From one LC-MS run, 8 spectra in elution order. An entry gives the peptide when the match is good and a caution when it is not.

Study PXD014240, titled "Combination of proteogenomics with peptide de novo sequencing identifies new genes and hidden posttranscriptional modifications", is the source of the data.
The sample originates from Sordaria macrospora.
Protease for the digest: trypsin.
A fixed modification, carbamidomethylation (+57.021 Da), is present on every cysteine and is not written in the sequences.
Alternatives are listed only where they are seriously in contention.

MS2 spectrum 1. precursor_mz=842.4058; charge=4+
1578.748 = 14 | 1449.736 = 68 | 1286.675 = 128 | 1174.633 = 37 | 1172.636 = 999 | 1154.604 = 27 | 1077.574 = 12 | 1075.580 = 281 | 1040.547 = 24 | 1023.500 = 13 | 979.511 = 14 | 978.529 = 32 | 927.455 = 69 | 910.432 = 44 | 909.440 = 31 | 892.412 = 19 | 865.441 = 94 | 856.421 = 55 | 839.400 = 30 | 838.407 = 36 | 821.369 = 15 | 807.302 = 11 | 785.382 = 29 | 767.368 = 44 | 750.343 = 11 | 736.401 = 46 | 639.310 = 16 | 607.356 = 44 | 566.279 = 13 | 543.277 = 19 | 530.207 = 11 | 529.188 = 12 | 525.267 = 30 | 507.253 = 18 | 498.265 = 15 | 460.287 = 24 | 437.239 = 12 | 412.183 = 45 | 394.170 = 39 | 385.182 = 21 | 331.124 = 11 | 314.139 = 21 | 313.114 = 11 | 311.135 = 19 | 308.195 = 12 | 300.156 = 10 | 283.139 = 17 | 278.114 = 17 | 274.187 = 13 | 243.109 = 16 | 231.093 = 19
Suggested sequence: EAGATLNQAAIDSQSETTEYNPPIEEFSVVR
Posterior probability: 0.99
Marked peaks:
int(NQ) 243.109
y2 274.187
int(YN) 278.114
int(AID) 300.156
int(PPI) 308.195
b4-18 311.135
int(DSQ-18) 313.114
int(DSQ) 331.124
int(NQAA) 385.182
b5-18 412.183
int(PPIE) 437.239
y4 460.287
b6-18 525.267
b6 543.277
int(PPIEE) 566.279
y5 607.356
b7-18 639.310
y6 736.401
b8-18 767.368
b8 785.382
b9-18 838.407
b9-17 839.400
b9 856.421
y7 865.441
b10-18 909.440
b10-17 910.432
b10 927.455
y8 978.529
b11-17 1023.500
b11 1040.547
y9 1075.580
y10 1172.636
y11 1286.675
y12 1449.736

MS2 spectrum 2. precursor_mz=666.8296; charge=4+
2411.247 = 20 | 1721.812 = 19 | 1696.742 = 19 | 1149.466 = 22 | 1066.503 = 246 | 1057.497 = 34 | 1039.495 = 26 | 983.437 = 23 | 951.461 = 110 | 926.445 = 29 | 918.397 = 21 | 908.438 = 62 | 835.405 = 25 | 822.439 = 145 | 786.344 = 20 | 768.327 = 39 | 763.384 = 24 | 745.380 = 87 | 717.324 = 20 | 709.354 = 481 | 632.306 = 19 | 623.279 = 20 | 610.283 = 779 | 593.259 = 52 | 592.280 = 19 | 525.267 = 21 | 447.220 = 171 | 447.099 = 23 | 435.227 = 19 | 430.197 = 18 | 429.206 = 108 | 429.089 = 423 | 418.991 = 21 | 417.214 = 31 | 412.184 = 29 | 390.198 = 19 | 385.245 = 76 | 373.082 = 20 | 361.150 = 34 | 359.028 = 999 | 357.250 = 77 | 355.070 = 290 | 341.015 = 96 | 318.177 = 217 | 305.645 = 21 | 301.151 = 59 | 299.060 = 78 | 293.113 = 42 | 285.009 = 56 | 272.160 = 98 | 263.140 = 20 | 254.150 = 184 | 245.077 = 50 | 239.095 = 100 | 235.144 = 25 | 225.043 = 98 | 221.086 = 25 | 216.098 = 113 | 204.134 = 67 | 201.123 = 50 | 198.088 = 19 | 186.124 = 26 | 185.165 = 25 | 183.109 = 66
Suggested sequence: LSAIYGGTYMLNTNVDELVYENGK
Posterior probability: 0.99
Marked peaks:
y2-18 186.124
int(NT-18) 198.088
b2 201.123
y2 204.134
int(NT) 216.098
int(VY-28) 235.144
int(DE) 245.077
b3-18 254.150
int(VY) 263.140
b3 272.160
int(YE) 293.113
y3-17 301.151
y5^2+ 305.645
y3 318.177
a4 357.250
b4 385.245
y4-18 429.206
y4-17 430.197
int(SAIY) 435.227
y4 447.220
y5-17 593.259
y5 610.283
y6 709.354
b8-18 745.380
y7 822.439
b10-18 1039.495
b10 1057.497
y9 1066.503
y15-17 1721.812

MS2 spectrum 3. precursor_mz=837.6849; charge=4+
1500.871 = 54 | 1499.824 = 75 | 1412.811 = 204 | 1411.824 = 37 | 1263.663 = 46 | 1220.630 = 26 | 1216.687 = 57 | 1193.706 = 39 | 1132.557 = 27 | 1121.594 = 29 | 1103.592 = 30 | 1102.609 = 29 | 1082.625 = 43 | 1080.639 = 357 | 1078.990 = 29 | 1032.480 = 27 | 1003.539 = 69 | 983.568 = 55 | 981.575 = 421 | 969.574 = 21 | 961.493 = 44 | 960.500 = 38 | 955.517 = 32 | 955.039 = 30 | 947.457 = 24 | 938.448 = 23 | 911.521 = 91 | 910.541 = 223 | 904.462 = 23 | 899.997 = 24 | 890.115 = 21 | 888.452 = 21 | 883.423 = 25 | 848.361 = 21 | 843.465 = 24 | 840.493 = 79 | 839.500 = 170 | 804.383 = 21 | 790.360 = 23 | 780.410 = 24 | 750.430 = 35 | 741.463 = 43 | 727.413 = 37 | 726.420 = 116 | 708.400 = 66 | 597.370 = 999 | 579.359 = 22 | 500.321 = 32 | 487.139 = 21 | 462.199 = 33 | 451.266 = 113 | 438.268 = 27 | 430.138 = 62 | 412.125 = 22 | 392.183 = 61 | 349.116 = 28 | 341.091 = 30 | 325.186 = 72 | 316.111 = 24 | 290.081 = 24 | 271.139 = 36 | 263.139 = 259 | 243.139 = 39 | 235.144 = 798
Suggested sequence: YVECSALTQEGLKNVFDEAIVAALEPPQKK
Posterior probability: 0.90
Marked peaks:
a2 235.144
b2 263.139
int(EC) 290.081
b3 392.183
int(PPQK) 451.266
y4 500.321
y5 597.370
y6-18 708.400
y6 726.420
y7 839.500
y8 910.541
y9 981.575
y10 1080.639
y11 1193.706

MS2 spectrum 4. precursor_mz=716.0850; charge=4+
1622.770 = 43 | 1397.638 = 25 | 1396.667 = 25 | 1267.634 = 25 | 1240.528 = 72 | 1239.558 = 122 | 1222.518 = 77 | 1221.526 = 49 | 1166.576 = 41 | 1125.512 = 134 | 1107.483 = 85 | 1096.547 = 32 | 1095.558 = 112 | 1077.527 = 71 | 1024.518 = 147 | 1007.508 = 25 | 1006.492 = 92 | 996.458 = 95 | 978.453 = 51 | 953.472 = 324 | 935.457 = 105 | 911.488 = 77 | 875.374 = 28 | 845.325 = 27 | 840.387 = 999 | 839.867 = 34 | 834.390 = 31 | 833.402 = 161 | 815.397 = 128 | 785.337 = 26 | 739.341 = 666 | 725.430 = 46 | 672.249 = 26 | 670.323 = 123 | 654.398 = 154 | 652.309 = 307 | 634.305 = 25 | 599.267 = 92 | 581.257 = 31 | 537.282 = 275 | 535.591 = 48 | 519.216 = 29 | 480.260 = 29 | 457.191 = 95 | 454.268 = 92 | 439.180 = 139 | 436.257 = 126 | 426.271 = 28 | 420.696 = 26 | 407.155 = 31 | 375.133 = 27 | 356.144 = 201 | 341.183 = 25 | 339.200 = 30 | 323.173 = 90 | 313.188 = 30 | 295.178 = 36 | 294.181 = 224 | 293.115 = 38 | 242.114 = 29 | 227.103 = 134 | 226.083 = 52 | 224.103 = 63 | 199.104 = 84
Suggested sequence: GPSVLSEYYENPEETAAALTSDGWFK
Posterior probability: 0.99
Marked peaks:
b3-18 224.103
int(PE) 227.103
b3 242.114
int(EY) 293.115
y2 294.181
a4 313.188
b4-18 323.173
b4 341.183
int(PEE) 356.144
int(YEN) 407.155
y7^2+ 420.696
a5 426.271
b5-18 436.257
b5 454.268
int(PEET) 457.191
y3 480.260
y4 537.282
int(PEETAA) 599.267
y5-18 634.305
y5 652.309
y6 739.341
b8-18 815.397
b8 833.402
y7 840.387
y8-18 935.457
y8 953.472
b9-18 978.453
b9 996.458
y9-18 1006.492
y9 1024.518
y10-18 1077.527
y10 1095.558
b10-18 1107.483
b10 1125.512
y11 1166.576
b11-18 1221.526
b11-17 1222.518
b11 1239.558
y12 1267.634
y13 1396.667
y15 1622.770

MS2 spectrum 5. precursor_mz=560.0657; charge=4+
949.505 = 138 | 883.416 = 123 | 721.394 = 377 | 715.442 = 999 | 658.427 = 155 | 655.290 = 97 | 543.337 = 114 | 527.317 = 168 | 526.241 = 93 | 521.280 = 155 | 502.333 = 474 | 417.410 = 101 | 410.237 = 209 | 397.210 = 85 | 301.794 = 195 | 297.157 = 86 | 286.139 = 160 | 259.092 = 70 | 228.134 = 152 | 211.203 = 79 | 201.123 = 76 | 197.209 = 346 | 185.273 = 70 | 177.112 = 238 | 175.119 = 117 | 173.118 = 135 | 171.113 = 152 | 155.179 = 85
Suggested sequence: INVTVPEAVEEIDIGGVTLIR
Posterior probability: 0.90
Marked peaks:
int(AV) 171.113
y1 175.119
int(VT) 201.123
b2 228.134
int(EE) 259.092
int(DIG) 286.139
int(VPEA) 397.210
b4-18 410.237
y4 502.333
b5 527.317
int(PEAVEE) 655.290
y6 658.427
y7 715.442

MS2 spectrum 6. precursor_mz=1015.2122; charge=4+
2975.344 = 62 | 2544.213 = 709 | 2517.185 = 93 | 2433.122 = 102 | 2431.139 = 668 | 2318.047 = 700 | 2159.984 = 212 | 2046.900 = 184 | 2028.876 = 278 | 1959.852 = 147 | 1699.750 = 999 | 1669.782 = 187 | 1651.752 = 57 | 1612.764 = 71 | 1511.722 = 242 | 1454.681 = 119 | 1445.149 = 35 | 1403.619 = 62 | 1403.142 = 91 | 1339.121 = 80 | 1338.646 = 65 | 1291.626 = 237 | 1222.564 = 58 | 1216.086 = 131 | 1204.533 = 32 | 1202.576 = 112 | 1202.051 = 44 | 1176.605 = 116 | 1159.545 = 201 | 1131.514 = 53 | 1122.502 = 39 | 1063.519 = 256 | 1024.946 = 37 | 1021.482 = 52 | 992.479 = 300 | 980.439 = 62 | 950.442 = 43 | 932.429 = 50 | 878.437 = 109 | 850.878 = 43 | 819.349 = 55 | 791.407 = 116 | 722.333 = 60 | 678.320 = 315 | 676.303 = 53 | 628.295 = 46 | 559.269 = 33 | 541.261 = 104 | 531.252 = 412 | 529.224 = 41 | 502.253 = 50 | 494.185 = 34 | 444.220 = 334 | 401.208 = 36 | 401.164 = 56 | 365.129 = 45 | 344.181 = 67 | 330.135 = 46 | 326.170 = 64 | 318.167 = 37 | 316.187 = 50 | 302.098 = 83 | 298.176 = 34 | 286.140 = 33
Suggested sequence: GYGYFEDRRPASNADPYSITGIIMETCFGAVDDAVEA
Posterior probability: 0.60
Other contenders: something unlisted [0.40]
Marked peaks:
int(AVD) 286.140
int(DDA) 302.098
y3 318.167
int(CFG) 365.129
b17^2+ 980.439
b20-17^2+ 1122.502
b21^2+ 1159.545
b22^2+ 1216.086
b15 1699.750
b17 1959.852
b18-18 2028.876
b18 2046.900
b19 2159.984
b21 2318.047
b22 2431.139
b23 2544.213

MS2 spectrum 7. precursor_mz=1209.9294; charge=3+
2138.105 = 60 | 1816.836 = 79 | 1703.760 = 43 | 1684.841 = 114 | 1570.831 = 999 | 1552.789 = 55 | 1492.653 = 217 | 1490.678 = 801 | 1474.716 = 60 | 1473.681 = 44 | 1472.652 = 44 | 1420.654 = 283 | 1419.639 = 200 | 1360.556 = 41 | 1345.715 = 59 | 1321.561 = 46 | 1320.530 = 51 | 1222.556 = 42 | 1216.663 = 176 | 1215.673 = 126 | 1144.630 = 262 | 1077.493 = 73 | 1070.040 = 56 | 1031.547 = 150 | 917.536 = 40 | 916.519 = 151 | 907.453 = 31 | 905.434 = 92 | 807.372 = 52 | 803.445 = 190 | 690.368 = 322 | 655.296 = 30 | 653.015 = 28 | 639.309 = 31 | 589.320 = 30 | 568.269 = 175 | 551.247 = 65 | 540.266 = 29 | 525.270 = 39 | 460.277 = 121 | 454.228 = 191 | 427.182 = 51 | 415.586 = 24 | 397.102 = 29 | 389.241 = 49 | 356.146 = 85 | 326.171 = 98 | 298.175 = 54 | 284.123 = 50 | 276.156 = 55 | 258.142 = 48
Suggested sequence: KYGQSAGNVGDEGGVAPDIQNPEEALDLITEAIEK
Posterior probability: 0.90
Marked peaks:
y2-18 258.142
y2 276.156
int(APD) 284.123
int(PDI) 326.171
int(PEE) 356.146
y3 389.241
int(PEEA) 427.182
int(PDIQ) 454.228
y4 460.277
int(PEEAL) 540.266
int(PDIQN) 568.269
y5 589.320
y6 690.368
y7 803.445
b9 905.434
y8 916.519
y9 1031.547
b11 1077.493
y10 1144.630
y11 1215.673
b15 1419.639
b15 isotope 1420.654
b16-18 1472.652
b16-17 1473.681
b16 1490.678
y14-18 1552.789
y14 1570.831
y15 1684.841
y19 2138.105

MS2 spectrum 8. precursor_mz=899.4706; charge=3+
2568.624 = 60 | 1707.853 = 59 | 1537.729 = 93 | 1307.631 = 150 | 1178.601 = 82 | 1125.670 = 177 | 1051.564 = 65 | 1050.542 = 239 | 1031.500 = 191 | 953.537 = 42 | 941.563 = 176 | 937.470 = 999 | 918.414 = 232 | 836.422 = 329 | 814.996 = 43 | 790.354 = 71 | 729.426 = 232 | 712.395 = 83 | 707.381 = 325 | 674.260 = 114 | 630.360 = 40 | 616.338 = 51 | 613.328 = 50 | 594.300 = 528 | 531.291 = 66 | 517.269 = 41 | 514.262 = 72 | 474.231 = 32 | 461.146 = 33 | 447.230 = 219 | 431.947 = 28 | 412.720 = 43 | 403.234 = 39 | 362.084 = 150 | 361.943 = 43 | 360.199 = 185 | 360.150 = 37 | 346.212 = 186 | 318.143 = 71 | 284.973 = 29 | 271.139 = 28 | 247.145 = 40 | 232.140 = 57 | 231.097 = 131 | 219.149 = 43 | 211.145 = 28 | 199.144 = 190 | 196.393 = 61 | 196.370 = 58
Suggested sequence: VVFVGNIPYGLTEEQITEIFSGAGR
Posterior probability: 0.99
Marked peaks:
b2 199.144
int(IP) 211.145
int(VF-28) 219.149
int(TE) 231.097
y2 232.140
int(VF) 247.145
int(VGN) 271.139
int(PYG) 318.143
b3 346.212
y4 360.199
int(VFVG) 403.234
y5 447.230
y10-17^2+ 517.269
y6 594.300
b6 616.338
y7 707.381
b7-17 712.395
b7 729.426
y8 836.422
y9 937.470
y10 1050.542
y11 1178.601
y14 1537.729
y16 1707.853